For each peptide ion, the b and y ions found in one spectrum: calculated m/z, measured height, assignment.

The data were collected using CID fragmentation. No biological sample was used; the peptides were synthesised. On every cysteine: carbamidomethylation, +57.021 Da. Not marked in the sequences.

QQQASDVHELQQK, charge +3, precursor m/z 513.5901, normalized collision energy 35
147.113 1 y1
202.119 1 y3(2+)
257.124 3 b2
275.171 1 y2
323.182 1 y5(2+)
385.183 1 b3
391.711 7 y6(2+)
403.230 1 y3
441.246 100 y7(2+)
447.707 2 b8(2+)
456.220 1 b4
498.759 26 y8(2+)
516.314 2 y4
542.275 42 y9(2+)
543.252 23 b5
568.770 3 b10(2+)
577.794 38 y10(2+)
641.823 27 y11(2+)
645.357 6 y5
658.279 7 b6
696.829 1 b12(2+)
705.852 1 y12(2+)
757.348 1 b7
782.416 2 y6
881.484 1 y7
894.406 1 b8
1083.543 1 y9
1136.533 1 b10
1154.580 1 y10

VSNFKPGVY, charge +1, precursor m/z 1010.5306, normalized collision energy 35
301.151 8 b3
338.171 1 y3
435.224 10 y4
448.219 70 b4
563.319 16 y5
576.314 21 b5
673.367 7 b6
710.387 6 y6
730.388 10 b7
824.430 5 y7
829.457 100 b8
911.462 2 y8

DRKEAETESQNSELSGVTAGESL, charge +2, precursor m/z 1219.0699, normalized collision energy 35
400.230 2 b3
405.198 1 y4
476.235 2 y5
529.273 4 b4
577.283 13 y6
600.310 4 b5
676.351 1 y7
688.308 1 b12(2+)
729.353 15 b6
733.373 4 y8
752.829 1 b13(2+)
809.371 1 b14(2+)
820.405 8 y9
830.400 5 b7
881.398 1 b16(2+)
930.932 7 b17(2+)
933.489 7 y10
959.443 35 b8
981.456 7 b18(2+)
1016.975 20 b19(2+)
1045.485 10 b20(2+)
1046.475 7 b9
1062.531 2 y11
1083.506 4 y21(2+)
1110.007 39 b21(2+)
1149.563 3 y12
1153.523 28 b22(2+)
1161.556 100 y22(2+)
1174.533 22 b10

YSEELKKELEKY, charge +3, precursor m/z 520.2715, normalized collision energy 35
155.592 1 y2(2+)
182.081 3 y1
251.103 6 b2
276.655 1 y4(2+)
310.176 2 y2
341.176 1 y5(2+)
375.687 1 b6(2+)
380.145 1 b3
405.224 5 y6(2+)
439.219 2 y3
439.735 2 b7(2+)
469.271 4 y7(2+)
504.256 2 b8(2+)
525.813 2 y8(2+)
552.303 4 y4
560.798 1 b9(2+)
590.335 9 y9(2+)
622.272 1 b5
625.319 2 b10(2+)
654.856 56 y10(2+)
681.345 7 y5
689.367 16 b11(2+)
698.372 100 y11(2+)
750.367 1 b6
809.440 2 y6
878.462 1 b7
937.535 1 y7
1007.504 1 b8
1050.619 1 y8
1120.589 1 b9
1179.662 1 y9
1249.631 1 b10

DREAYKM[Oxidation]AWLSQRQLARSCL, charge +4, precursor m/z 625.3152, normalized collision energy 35
201.093 1 b3(2+)
236.611 1 b4(2+)
255.129 1 b6(3+)
268.136 1 y4(2+)
272.135 1 b2
292.133 1 y2
304.141 1 b7(3+)
318.143 1 b5(2+)
335.187 1 y8(3+)
360.197 1 y6(2+)
377.873 1 y9(3+)
379.165 1 y3
382.190 1 b6(2+)
401.178 1 b3
406.884 1 y10(3+)
424.226 1 y7(2+)
427.541 1 b10(3+)
444.579 1 y11(3+)
455.708 1 b7(2+)
472.215 2 b4
491.227 2 b8(2+)
499.238 1 b12(3+)
502.277 1 y8(2+)
506.605 1 y12(3+)
530.284 1 y13(3+)
535.266 2 y4
551.272 3 b13(3+)
566.306 3 y9(2+)
579.296 2 y14(3+)
584.266 3 b9(2+)
593.958 4 b14(3+)
606.303 3 y5
609.822 100 y10(2+)
631.653 1 b15(3+)
635.278 7 b5
640.808 1 b10(2+)
655.332 1 b16(3+)
666.364 20 y11(2+)
684.324 1 b11(2+)
707.365 1 b17(3+)
719.387 2 y6
743.042 2 y18(3+)
748.354 2 b12(2+)
759.404 26 y12(2+)
763.373 13 b6
789.720 2 b19(3+)
794.922 26 y13(2+)
795.076 26 y19(3+)
826.404 1 b13(2+)
847.445 2 y7
868.440 10 y14(2+)
890.433 1 b14(2+)
910.409 1 b7
932.488 1 y15(2+)
981.446 1 b8
982.494 1 b16(2+)
1003.547 1 y8
1049.538 1 y17(2+)
1060.545 1 b17(2+)
1104.061 1 b18(2+)
1114.059 1 y18(2+)
1167.525 1 b9
1218.637 1 y10
1280.609 1 b10

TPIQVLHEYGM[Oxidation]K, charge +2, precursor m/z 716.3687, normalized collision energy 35
294.148 19 y2
312.192 13 b3
351.170 18 y3
390.671 1 y6(2+)
395.235 3 b7(2+)
440.250 26 b4
447.213 1 y7(2+)
459.756 1 b8(2+)
496.747 3 y8(2+)
514.233 46 y4
539.319 36 b5
541.287 1 b9(2+)
560.776 27 y9(2+)
569.798 8 b10(2+)
617.318 80 y10(2+)
643.276 58 y5
643.316 58 b11(2+)
652.403 48 b6
665.845 64 y11(2+)
780.334 91 y6
789.462 24 b7
893.419 100 y7
918.504 58 b8
992.487 67 y8
1081.568 40 b9
1120.546 50 y9
1138.589 12 b10
1233.630 16 y10
1285.625 22 b11
1330.682 1 y11